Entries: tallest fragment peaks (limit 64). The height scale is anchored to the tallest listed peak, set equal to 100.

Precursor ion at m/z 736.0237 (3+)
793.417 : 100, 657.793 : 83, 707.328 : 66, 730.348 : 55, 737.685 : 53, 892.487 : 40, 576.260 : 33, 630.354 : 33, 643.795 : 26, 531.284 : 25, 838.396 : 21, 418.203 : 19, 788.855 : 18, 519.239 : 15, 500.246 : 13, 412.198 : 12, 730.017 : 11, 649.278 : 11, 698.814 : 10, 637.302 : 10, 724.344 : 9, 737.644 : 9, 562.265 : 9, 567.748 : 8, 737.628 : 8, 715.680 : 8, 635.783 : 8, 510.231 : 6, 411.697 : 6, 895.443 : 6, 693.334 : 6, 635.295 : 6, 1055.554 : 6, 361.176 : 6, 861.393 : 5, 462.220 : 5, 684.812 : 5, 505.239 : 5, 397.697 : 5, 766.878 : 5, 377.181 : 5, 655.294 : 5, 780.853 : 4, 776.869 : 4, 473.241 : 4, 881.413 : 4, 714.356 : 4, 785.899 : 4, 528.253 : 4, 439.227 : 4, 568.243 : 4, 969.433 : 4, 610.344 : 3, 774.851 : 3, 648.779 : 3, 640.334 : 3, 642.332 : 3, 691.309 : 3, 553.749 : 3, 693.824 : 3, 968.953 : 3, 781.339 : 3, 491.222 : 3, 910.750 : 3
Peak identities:
y(7) 793.417
b(11)(2+) 657.793
b(12)(2+) 707.328
parent-NH3(3+) 730.348
y(8) 892.487
b(10)(2+) 576.260
y(6) 630.354
y(5) 531.284
b(14)(2+) 838.396
y(4) 418.203
b(13)(2+) 788.855
b(9)(2+) 519.239
b(4) 500.246
parent-H2O(3+) 730.017
b(11)-NH3(2+) 649.278
b(12)-NH3(2+) 698.814
b(5) 637.302
b(10)-NH3(2+) 567.748
b(9)-H2O(2+) 510.231
b(7)(2+) 411.697
y(9) 1055.554
y(3) 361.176
b(8)(2+) 462.220
int NYV 377.181
y(14)-NH3(2+) 776.869
b(11)-H2O(2+) 648.779
y(11)(2+) 642.332
b(6)-NH3 691.309
int NNYV 491.222
Ranked matches:
- RDVEHANTNNYVYVIGADR (confidence 99%)
Elemental formula: C94H144N30O32 | Monoisotopic mass: 2205.0563 Da | Explained intensity: 71% | Cleavages seen: 12 of 18 | Observed mass: 2205.049 Da

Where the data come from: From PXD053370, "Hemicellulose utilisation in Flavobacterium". Sample origin: Flavobacterium sp. F52. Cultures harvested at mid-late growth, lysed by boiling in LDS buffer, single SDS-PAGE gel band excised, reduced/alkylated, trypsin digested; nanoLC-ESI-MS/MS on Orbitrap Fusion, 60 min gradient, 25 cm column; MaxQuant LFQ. The sample: strain: DSM2064 (UW101); material: whole cells; medium: minimal A medium with xyloglucan. The peptides result from digestion with trypsin. MS used: Orbitrap Fusion.